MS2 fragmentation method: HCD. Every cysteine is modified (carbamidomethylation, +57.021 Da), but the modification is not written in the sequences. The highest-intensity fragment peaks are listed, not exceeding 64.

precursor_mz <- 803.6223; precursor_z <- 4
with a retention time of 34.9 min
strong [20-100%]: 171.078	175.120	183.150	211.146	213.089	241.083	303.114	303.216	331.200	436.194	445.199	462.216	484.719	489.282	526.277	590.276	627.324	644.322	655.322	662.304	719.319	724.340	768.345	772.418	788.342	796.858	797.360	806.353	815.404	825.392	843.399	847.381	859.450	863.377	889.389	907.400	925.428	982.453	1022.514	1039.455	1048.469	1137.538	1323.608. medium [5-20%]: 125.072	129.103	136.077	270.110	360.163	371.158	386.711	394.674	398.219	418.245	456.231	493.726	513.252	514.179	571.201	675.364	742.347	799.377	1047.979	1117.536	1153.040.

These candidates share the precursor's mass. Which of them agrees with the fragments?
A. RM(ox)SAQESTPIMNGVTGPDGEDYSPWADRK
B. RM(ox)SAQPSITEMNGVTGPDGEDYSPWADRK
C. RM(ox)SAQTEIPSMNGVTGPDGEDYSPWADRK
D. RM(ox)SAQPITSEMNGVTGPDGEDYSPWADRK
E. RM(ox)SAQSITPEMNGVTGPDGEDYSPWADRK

Answer: A
Matched b and y ions stand at 25 for A, 20 for B, 20 for C, 20 for D and 20 for E.

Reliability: 0.99
Labelled peaks: 129.103 y1-H2O, 136.077 Imm-Y, 183.150 internal-PI-CO, 211.146 internal-PI, 213.089 internal-PD, 270.110 internal-GPD, 303.114 internal-MNG, 303.216 y2, 360.163 b6^2, 371.158 internal-TGPD, 386.711 y6^2, 394.674 b7-H2O^2, 398.219 b4-CH4SO, 418.245 y3, 445.199 b8-H2O^2, 456.231 internal-PIMN, 462.216 b4, 489.282 y4, 493.726 b9-H2O^2, 513.252 internal-PIMNG, 514.179 internal-PDGED, 526.277 b5-CH4SO, 590.276 b5, 655.322 b6-CH4SO, 662.304 y11^2, 675.364 y5, 719.319 b6, 768.345 y13^2, 772.418 y6, 788.342 b7-H2O, 796.858 y14^2, 797.360 y14^2 M+1, 806.353 b7, 843.399 b8-CH4SO, 847.381 y15^2, 859.450 y7, 889.389 b8-H2O, 907.400 b8, 925.428 y17^2, 982.453 y18^2, 1022.514 y8, 1039.455 y19-NH3^2, 1047.979 y19^2, 1117.536 b10, 1137.538 y9, 1153.040 y21^2, 1323.608 y11